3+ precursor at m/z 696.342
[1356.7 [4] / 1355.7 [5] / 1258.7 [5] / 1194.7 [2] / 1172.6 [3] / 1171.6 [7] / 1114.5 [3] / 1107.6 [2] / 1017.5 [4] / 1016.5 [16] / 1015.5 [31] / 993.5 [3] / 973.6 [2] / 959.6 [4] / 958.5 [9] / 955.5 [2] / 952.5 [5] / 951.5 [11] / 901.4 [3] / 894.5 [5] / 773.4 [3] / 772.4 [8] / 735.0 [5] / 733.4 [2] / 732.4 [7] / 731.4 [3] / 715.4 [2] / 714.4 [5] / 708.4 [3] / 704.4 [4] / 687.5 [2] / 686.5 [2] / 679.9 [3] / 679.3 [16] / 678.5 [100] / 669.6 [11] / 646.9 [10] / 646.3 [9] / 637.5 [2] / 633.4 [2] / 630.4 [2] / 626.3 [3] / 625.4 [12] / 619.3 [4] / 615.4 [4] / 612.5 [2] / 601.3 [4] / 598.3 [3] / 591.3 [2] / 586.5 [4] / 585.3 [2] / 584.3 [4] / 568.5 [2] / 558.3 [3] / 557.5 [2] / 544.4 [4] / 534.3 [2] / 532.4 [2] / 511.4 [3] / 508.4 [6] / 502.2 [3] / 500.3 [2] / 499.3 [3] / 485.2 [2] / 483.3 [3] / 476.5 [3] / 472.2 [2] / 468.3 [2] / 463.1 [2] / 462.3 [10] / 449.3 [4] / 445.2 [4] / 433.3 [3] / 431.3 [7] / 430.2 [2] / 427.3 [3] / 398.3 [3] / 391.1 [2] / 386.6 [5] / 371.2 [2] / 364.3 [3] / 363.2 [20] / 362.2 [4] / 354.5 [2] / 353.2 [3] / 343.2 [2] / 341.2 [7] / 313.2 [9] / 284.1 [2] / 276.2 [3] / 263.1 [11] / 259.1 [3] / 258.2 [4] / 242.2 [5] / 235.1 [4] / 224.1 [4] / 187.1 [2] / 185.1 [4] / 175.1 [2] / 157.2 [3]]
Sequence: FDVSIGLPSGVGGEM[Oxidation]YVSTR (99%)
Modifications: oxidation on M15
Calculated monoisotopic mass: 2086.0041 Da
Intensity explained: 61%
Bonds covered: 17 of 19
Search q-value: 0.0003
Residues the ladder does not order: F1-D2, I5-G6
Explained peaks: {"157.2": "y1-18", "175.1": "y1", "235.1": "a2", "258.2": "y2-18", "263.1": "b2", "276.2": "y2", "313.2": "y5^2", "362.2": "b3", "363.2": "y3", "364.3": "y3 M+1", "449.3": "b4", "462.3": "y4", "586.5": "y11^2", "601.3": "b6-18", "619.3": "b6", "625.4": "y5", "626.3": "y5 M+1", "669.6": "y13-18^2", "678.5": "y13^2", "714.4": "b7-18", "715.4": "b7-18 M+1", "732.4": "b7", "733.4": "b7 M+1", "735.0": "y14^2", "772.4": "y6", "773.4": "y6 M+1", "901.4": "y7", "955.5": "b10-18", "958.5": "y8", "959.6": "y8 M+1", "973.6": "b10", "1015.5": "y9", "1016.5": "y9 M+1", "1114.5": "y10", "1171.6": "y11", "1172.6": "y11 M+1", "1258.7": "y12", "1355.7": "y13", "1356.7": "y13 M+1"}

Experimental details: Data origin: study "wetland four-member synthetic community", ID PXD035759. Experimental condition: organism: Ruminiclostridium cellulolyticum + Desulfovibrio vulgaris + Methanospirillum hungatei + Methanosaeta concilii; strain: H10 + Hildenborough + JF-1 + GP6; material: cells (quad-culture cell pellet); medium: modified VM medium with 10 g/L cellulose. The protease here was trypsin. Run on LTQ Orbitrap Elite, fragmented with HCD. The fragment scans are low resolution (about ±0.5 m/z).